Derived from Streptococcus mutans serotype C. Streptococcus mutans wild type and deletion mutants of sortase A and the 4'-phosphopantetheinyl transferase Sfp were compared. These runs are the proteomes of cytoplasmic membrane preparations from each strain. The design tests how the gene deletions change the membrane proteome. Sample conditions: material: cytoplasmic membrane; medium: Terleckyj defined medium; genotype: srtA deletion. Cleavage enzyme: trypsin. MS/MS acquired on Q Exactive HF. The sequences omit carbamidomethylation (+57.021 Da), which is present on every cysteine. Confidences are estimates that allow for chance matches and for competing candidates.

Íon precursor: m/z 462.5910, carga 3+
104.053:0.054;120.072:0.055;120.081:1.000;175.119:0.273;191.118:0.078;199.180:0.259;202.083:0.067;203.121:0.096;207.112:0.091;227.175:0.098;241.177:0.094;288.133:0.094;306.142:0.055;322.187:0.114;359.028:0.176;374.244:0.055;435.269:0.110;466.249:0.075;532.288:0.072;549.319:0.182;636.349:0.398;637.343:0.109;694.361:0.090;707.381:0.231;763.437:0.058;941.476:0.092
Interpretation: IIFASFASNIFR
Match confidence: secure
PTMs: none | Molecular formula: C67H100N16O16 | Monoisotopic mass: 1384.7503 Da | Mass error: +0.6 ppm | Taxon: Streptococcus mutans | Order taken from the database: S5-F6
Marked peaks:
- 120.081: immonium F
- 175.119: y1
- 199.180: a2
- 202.083: internal SN
- 227.175: b2
- 288.133: internal FAS-H2O
- 306.142: internal FAS
- 322.187: y2
- 374.244: b3
- 435.269: y3
- 532.288: y4-NH3
- 549.319: y4
- 636.349: y5
- 707.381: y6
- 941.476: y8